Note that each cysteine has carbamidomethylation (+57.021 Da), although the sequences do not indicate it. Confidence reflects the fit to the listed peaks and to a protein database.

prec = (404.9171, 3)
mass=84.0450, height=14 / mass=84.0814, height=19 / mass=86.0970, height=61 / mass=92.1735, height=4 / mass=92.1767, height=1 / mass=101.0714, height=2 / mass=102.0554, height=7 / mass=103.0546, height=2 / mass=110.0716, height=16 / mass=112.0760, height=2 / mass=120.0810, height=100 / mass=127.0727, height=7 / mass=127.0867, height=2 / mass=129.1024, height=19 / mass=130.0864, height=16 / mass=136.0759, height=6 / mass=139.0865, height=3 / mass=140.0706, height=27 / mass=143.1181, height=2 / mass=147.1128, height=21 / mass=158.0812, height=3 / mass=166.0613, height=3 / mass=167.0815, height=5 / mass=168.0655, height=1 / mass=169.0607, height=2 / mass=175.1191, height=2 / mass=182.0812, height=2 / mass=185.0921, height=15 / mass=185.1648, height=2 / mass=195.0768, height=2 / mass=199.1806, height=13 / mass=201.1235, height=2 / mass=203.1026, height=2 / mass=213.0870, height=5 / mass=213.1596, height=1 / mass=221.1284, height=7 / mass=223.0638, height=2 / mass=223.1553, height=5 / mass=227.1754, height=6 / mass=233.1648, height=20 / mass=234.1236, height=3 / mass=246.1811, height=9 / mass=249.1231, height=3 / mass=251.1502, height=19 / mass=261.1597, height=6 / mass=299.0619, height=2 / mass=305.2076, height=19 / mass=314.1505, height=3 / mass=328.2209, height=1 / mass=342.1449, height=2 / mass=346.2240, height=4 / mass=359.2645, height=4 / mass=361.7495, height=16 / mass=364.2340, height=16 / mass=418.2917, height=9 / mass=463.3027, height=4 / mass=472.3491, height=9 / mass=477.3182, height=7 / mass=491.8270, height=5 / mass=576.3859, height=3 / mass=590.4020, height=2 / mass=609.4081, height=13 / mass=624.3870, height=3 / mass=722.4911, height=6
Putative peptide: ETFLLHLIVK
P(correct): 99%
Other candidates: none
Monoisotopic mass: 1211.7278 Da; Mass error: +1.4 ppm; Share of listed intensity explained: 80%; Bond coverage: 8 of 9; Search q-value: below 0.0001; From protein: NUDIX hydrolase (VSAL_II0463, B6ER87); Location: 160-169; Species: Aliivibrio salmonicida; Neutral mass: 1211.729 Da; Order not fixed by the main ion series: E1-T2
Interpreted peaks:
147.1128 → y1
246.1811 → y2
359.2645 → y3
472.3491 → y4
609.4081 → y5
305.2076 → y5(2+)
722.4911 → y6
361.7495 → y6(2+)
418.2917 → y7(2+)
491.8270 → y8(2+)
328.2209 → y8(3+)
129.1024 → y1-H2O
130.0864 → y1-NH3
213.0870 → b2-H2O
102.0554 → a1
203.1026 → a2
185.1648 → IV-CO internal
199.1806 → LL-CO internal
213.1596 → IV internal
221.1284 → TF-CO internal
223.1553 → LH-CO internal
227.1754 → LL internal
233.1648 → FL-CO internal
249.1231 → TF internal
251.1502 → LH internal
261.1597 → FL internal
364.2340 → LLH internal
463.3027 → HLIV internal
477.3182 → LLHL internal
84.0450 → imm E-H2O
84.0814 → imm K-NH3
86.0970 → imm L/I
110.0716 → imm H
120.0810 → imm F

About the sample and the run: The biological source of the sample is Aliivibrio salmonicida LFI1238. Sample conditions: strain: LFI1238; medium: minimal medium with 1% beta-chitin as sole carbon source; time: mid-exponential phase. The digestion used trypsin. Spectra were acquired by HCD fragmentation; the instrument was Q Exactive.